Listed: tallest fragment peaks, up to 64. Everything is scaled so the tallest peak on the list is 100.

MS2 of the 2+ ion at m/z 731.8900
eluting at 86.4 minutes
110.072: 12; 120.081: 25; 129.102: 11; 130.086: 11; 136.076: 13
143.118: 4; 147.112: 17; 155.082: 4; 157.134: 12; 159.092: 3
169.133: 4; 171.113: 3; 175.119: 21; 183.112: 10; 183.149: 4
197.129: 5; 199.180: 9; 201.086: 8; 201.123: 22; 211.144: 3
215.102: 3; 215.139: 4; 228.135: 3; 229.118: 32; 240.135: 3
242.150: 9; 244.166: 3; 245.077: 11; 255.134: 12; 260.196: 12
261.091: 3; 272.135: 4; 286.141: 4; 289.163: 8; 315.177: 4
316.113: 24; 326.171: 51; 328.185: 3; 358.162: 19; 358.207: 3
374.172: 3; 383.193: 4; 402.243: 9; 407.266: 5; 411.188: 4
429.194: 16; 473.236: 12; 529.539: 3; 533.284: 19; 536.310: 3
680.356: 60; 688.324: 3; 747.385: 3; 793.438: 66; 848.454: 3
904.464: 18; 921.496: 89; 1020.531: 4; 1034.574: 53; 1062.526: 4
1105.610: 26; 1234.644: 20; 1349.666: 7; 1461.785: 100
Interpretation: LDEALQLFMLNR
Conf.: 99%
Runners-up: none
Explained intensity: 60%
Bonds covered: 11 of 11
Order not shown by the fragments: none
Fragment matches: y1 at 175.119, y2 at 289.163, y3 at 402.243, y4 at 533.284, y5 at 680.356, y6 at 793.438, y7 at 921.496, y8 at 1034.574, y9 at 1105.610, y10 at 1234.644, y11 at 1349.666, b2 at 229.118, b3 at 358.162, b4 at 429.194, y2-17 at 272.135, y7-17 at 904.464, b4-18 at 411.188, a2 at 201.123, EA internal at 201.086, LN internal at 228.135, LQ internal at 242.150, DE internal at 245.077, DEA internal at 316.113, Imm-F at 120.081

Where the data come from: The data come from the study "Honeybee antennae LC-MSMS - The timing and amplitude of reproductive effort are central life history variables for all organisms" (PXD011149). Biological source: Apis mellifera. Protein cleavage by trypsin. Spectra were acquired on Q Exactive.